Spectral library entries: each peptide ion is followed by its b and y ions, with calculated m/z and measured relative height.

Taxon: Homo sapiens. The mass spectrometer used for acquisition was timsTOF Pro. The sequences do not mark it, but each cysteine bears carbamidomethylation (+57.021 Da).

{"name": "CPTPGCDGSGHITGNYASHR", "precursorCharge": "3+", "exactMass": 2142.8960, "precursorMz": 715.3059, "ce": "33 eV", "peak_mz": [258.091, 312.178, 359.138, 399.210, 453.215, 470.247, 509.757, 513.213, 563.706, 578.286, 606.797, 620.248, 633.310, 670.772, 673.243, 678.824, 736.337, 747.353, 756.304, 788.270, 804.375, 844.863, 845.292, 893.390, 905.422, 932.324, 943.914, 989.345, 992.440, 1018.506, 1126.404, 1212.587, 1239.488], "I": [39, 24, 100, 63, 31, 45, 48, 41, 79, 31, 14, 59, 23, 23, 12, 28, 36, 17, 27, 18, 28, 39, 6, 69, 18, 20, 59, 17, 29, 20, 15, 20, 32], "annotation": ["b2", "y2", "b3", "y3", "y8 2+", "y4", "y9 2+", "b5", "b11 2+", "y10 2+", "y11 2+", "b12 2+", "y5", "b13 2+", "b6", "y13 2+", "y14 2+", "y6", "b15 2+", "b7", "y7", "y16 2+", "b8", "y17 2+", "y8", "b9", "y18 2+", "b10", "y19 2+", "y9", "b11", "y11", "b12"]}

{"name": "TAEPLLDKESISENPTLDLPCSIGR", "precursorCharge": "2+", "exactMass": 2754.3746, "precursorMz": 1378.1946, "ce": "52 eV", "peak_mz": [625.356, 689.340, 740.383, 802.424, 868.477, 917.451, 997.520, 1197.636, 1228.635, 1342.678, 1527.754, 1558.753], "I": [52, 55, 51, 100, 59, 54, 62, 40, 32, 15, 71, 45], "annotation": ["b6", "y6", "b7", "y7", "b8", "y8", "b9", "b11", "y11", "y12", "b14", "y14"]}

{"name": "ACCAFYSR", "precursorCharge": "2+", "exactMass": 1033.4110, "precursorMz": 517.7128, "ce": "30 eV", "peak_mz": [232.075, 262.151, 392.106, 425.214, 463.143, 572.283, 643.320, 803.350, 963.381], "I": [24, 17, 39, 36, 4, 81, 100, 61, 16], "annotation": ["b2", "y2", "b3", "y3", "b4", "y4", "y5", "y6", "y7"]}

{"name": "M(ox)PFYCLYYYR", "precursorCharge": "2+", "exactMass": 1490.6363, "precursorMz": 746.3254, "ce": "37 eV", "peak_mz": [245.095, 338.182, 392.164, 501.246, 555.227, 664.309, 715.258, 777.393, 828.342, 937.424, 991.405, 1100.487, 1247.555, 1344.608], "I": [33, 32, 51, 100, 11, 45, 22, 28, 25, 42, 27, 44, 9, 21], "annotation": ["b2", "y2", "b3", "y3", "b4", "y4", "b5", "y5", "b6", "y6", "b7", "y7", "y8", "y9"]}

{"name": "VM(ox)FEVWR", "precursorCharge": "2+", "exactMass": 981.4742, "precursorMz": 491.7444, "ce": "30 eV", "peak_mz": [247.111, 361.198, 460.267, 589.309, 736.378, 883.413], "I": [71, 88, 94, 78, 100, 76], "annotation": ["b2", "y2", "y3", "y4", "y5", "y6"]}

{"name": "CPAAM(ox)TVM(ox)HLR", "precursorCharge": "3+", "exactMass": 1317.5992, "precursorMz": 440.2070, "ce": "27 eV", "peak_mz": [213.135, 258.091, 286.652, 288.203, 329.128, 336.187, 400.165, 425.262, 460.228, 495.747, 547.200, 572.297, 579.792, 648.248, 671.366, 772.413, 919.449], "I": [100, 22, 49, 38, 38, 29, 49, 56, 59, 44, 74, 41, 60, 28, 39, 58, 8], "annotation": ["y3 2+", "b2", "y4 2+", "y2", "b3", "y5 2+", "b4", "y3", "y7 2+", "y8 2+", "b5", "y4", "y10 2+", "b6", "y5", "y6", "y7"]}

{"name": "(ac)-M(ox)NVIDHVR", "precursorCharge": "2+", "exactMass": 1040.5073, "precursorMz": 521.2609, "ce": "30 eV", "peak_mz": [190.053, 274.187, 304.096, 403.165, 411.246, 516.249, 526.273, 631.276, 639.357, 738.426, 852.469, 867.403], "I": [2, 7, 19, 15, 58, 3, 66, 5, 100, 22, 36, 3], "annotation": ["b1", "y2", "b2", "b3", "y3", "b4", "y4", "b5", "y5", "y6", "y7", "b7"]}

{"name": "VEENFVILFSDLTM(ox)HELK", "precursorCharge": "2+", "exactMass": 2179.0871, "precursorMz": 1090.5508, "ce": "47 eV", "peak_mz": [229.118, 358.161, 472.204, 526.298, 619.272, 673.334, 718.341, 774.381, 831.425, 944.509, 1002.492, 1089.525, 1091.577, 1178.609, 1236.593, 1349.677, 1462.761], "I": [49, 12, 40, 90, 45, 53, 90, 24, 35, 38, 12, 55, 58, 58, 31, 100, 42], "annotation": ["b2", "b3", "b4", "y4", "b5", "y5", "b6", "y6", "b7", "b8", "y8", "y9", "b9", "b10", "y10", "y11", "y12"]}

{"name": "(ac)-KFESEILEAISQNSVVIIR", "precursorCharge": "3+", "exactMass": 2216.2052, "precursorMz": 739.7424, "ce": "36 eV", "peak_mz": [288.203, 401.287, 445.237, 447.224, 464.782, 500.355, 508.298, 509.758, 534.256, 545.277, 599.424, 601.819, 645.335, 663.298, 686.456, 776.383, 800.499, 809.902, 889.467, 928.557, 1015.589, 1018.509, 1089.546, 1128.674, 1199.711, 1202.630, 1328.753, 1417.721], "I": [47, 54, 35, 51, 44, 67, 51, 78, 35, 100, 76, 81, 53, 40, 64, 85, 39, 52, 36, 54, 16, 43, 50, 39, 8, 33, 33, 22], "annotation": ["y2", "y3", "b7 2+", "b3", "y8 2+", "y4", "y9 2+", "b8 2+", "b4", "b9 2+", "y5", "b10 2+", "b11 2+", "b5", "y6", "b6", "y7", "b14 2+", "b7", "y8", "y9", "b8", "b9", "y10", "y11", "b10", "y12", "b12"]}

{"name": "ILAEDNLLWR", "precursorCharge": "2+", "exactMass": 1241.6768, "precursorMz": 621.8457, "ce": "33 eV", "peak_mz": [298.213, 361.198, 474.282, 542.282, 587.366, 701.409, 816.436, 945.479, 1016.516, 1129.600], "I": [32, 66, 100, 50, 30, 43, 84, 96, 60, 56], "annotation": ["b3", "y2", "y3", "b5", "y4", "y5", "y6", "y7", "y8", "y9"]}

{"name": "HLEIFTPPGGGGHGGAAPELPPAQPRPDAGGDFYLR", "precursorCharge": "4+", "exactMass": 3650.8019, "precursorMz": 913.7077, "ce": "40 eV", "peak_mz": [251.150, 288.203, 380.193, 414.206, 493.277, 507.238, 598.335, 640.345, 650.825, 679.336, 682.341, 707.847, 741.393, 743.365, 778.884, 838.446, 878.942, 898.442, 935.484, 935.499, 992.520, 1048.532, 1049.542, 1084.050, 1106.563, 1110.521, 1148.079, 1176.590, 1245.120, 1273.630, 1302.141, 1407.689, 1556.760], "I": [51, 33, 58, 33, 63, 31, 40, 29, 28, 100, 55, 70, 42, 50, 57, 14, 74, 16, 23, 43, 7, 82, 13, 29, 34, 7, 38, 52, 7, 8, 53, 32, 28], "annotation": ["b2", "y2", "b3", "y7 2+", "b4", "y9 2+", "y4", "b5", "b13 2+", "b14 2+", "y12 2+", "b15 2+", "b6", "b16 2+", "b17 2+", "b7", "y16 2+", "y8", "y17 2+", "b8", "b9", "y19 2+", "b10", "y20 2+", "b11", "y10", "y22 2+", "y23 2+", "y24 2+", "y25 2+", "y26 2+", "y29 2+", "b17"]}

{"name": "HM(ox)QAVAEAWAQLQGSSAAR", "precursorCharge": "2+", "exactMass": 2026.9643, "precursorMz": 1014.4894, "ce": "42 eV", "peak_mz": [413.160, 484.197, 491.257, 548.279, 583.266, 654.303, 676.337, 783.345, 854.383, 917.480, 988.517, 1040.462, 1245.633, 1445.713, 1544.782, 1615.819], "I": [33, 34, 55, 52, 69, 61, 82, 100, 11, 51, 30, 24, 74, 37, 53, 26], "annotation": ["b3", "b4", "y5", "y6", "b5", "b6", "y7", "b7", "b8", "y9", "y10", "b9", "y12", "y14", "y15", "y16"]}

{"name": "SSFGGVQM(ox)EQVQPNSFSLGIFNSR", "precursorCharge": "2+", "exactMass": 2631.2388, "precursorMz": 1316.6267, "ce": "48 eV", "peak_mz": [376.194, 523.262, 535.251, 636.346, 693.368, 806.452, 810.345, 893.484, 939.388, 1040.552, 1127.584, 1166.515, 1338.680], "I": [100, 98, 81, 84, 40, 61, 42, 84, 45, 65, 34, 92, 55], "annotation": ["y3", "y4", "b6", "y5", "y6", "y7", "b8", "y8", "b9", "y9", "y10", "b11", "y12"]}

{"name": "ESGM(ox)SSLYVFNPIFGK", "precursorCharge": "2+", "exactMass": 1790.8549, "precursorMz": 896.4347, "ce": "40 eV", "peak_mz": [351.203, 421.139, 464.287, 508.171, 561.340, 595.203, 675.382, 708.287, 822.451, 871.350, 921.519, 1084.583, 1197.667, 1284.699], "I": [87, 68, 27, 66, 80, 66, 100, 30, 48, 59, 56, 53, 32, 67], "annotation": ["y3", "b4", "y4", "b5", "y5", "b6", "y6", "b7", "y7", "b8", "y8", "y9", "y10", "y11"]}